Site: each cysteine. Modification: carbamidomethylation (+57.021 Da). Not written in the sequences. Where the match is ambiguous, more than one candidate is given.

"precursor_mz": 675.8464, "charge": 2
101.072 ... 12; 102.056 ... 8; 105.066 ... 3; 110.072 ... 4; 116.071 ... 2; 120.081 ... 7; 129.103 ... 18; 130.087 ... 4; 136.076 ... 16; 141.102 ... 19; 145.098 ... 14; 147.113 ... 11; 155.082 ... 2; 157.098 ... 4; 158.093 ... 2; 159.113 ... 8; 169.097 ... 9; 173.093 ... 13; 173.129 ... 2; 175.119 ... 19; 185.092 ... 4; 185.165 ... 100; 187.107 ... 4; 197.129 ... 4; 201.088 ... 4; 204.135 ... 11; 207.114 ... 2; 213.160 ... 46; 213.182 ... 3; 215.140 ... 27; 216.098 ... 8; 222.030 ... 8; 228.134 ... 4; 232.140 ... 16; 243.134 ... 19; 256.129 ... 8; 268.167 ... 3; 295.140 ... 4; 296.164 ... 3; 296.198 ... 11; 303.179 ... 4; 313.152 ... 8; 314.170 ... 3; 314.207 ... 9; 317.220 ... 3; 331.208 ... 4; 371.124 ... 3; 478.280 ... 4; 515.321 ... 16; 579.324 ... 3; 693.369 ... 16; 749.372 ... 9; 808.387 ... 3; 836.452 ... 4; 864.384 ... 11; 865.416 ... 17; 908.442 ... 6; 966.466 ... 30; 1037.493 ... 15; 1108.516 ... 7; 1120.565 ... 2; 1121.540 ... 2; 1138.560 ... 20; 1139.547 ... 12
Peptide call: VITATGDNTFVGR
Confidence: 0.90
Modified residues: none | Formula: C58H95N17O20 | Precursor error: -11.6 ppm | Matched intensity: 61% | Backbone bonds with an ion: 11 of 12 | From protein: Plasma membrane ATPase (SMACR_02399, A0A8S8ZI81) | Protein's organism: Sordaria macrospora | Precursor neutral mass: 1349.678 Da | Stretches of unproven order: V1-I2
Annotation: 120.081 = immonium F, 129.103 = internal VG-CO, 145.098 = internal TA-CO, 155.082 = internal TA-H2O, 157.098 = internal VG, 158.093 = y1-NH3, 173.093 = internal TA, 175.119 = y1, 185.165 = a2, 197.129 = internal IT-H2O, 213.160 = b2, 215.140 = internal IT, 216.098 = internal NT, 232.140 = y2, 296.198 = b3-H2O, 314.207 = b3, 331.208 = y3, 478.280 = y4, 579.324 = y5, 693.369 = y6, 808.387 = y7, 865.416 = y8, 966.466 = y9, 1037.493 = y10, 1138.560 = y11

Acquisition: Derived from Sordaria macrospora. Conditions of this sample: material: mycelium, biotin affinity-enriched proteins; medium: Biomalt maize medium. The digesting enzyme was trypsin. The instrument used was Q Exactive HF. These are deconvoluted peaks, so an ion of higher charge, the precursor included, can appear at its 1+ m/z.